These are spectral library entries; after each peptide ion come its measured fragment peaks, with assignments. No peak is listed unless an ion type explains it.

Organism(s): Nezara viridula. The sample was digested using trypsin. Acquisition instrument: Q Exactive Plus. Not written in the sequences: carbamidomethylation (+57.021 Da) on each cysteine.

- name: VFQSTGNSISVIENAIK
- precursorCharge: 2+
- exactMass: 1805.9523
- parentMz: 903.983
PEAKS
1560.823 / 87 (y15+)
1543.801 / 125 (y15-NH3+)
1432.762 / 765 (y14+)
1415.736 / 143 (y14-NH3+)
1414.751 / 67 (y14-H2O+)
1345.730 / 471 (y13+)
1328.708 / 78 (y13-NH3+)
1244.683 / 733 (y12+)
1227.666 / 112 (y12-NH3+)
1187.662 / 261 (y11+)
1073.618 / 428 (y10+)
986.591 / 366 (y9+)
917.439 / 51 (b9-NH3+)
873.503 / 1000 (y8+)
845.935 / 49 (y16-NH3++)
821.377 / 77 (b8+)
803.366 / 51 (b8-H2O+)
786.472 / 179 (y7+)
772.409 / 320 (y15-H2O++ isotope)
771.910 / 252 (y15-H2O++)
687.401 / 567 (y6+)
574.319 / 435 (y5+)
563.279 / 46 (b5+)
545.272 / 88 (b5-H2O+)
462.234 / 130 (b4+)
445.277 / 314 (y4+)
444.225 / 97 (b4-H2O+)
375.202 / 463 (b3+)
363.165 / 83 (internal-FQS)
345.154 / 49 (internal-FQS-H2O)
331.233 / 125 (y3+)
315.129 / 51 (internal-ENA)
276.133 / 412 (internal-FQ)
260.196 / 139 (y2+)
247.143 / 476 (b2+)
219.149 / 752 (a2+)
216.097 / 219 (internal-QS)
198.087 / 119 (internal-QS-H2O)
188.103 / 51 (internal-QS-CO)
147.113 / 183 (y1+)
130.086 / 71 (y1-NH3+)
Conf.: 0.99

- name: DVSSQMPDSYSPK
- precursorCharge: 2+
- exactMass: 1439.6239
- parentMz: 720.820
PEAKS
1226.542 / 229 (y11+)
1052.471 / 41 (y9+)
924.414 / 389 (y8+)
793.372 / 1000 (y7+)
581.290 / 115 (y5+)
517.734 / 49 (y9-H2O++)
517.223 / 48 (b5+)
434.171 / 35 (internal-SSQM)
397.191 / 41 (y7++)
331.197 / 174 (y3+)
303.129 / 135 (internal-SSQ)
302.134 / 121 (b3+)
285.118 / 65 (internal-SSQ-H2O)
284.122 / 63 (b3-H2O+)
244.165 / 131 (y2+)
216.098 / 116 (internal-SQ)
215.102 / 373 (b2+)
187.107 / 659 (a2+)
175.071 / 46 (internal-SS)
147.112 / 32 (y1+)
129.102 / 69 (y1-H2O+)
101.071 / 58 (imm Q)
Conf.: 0.99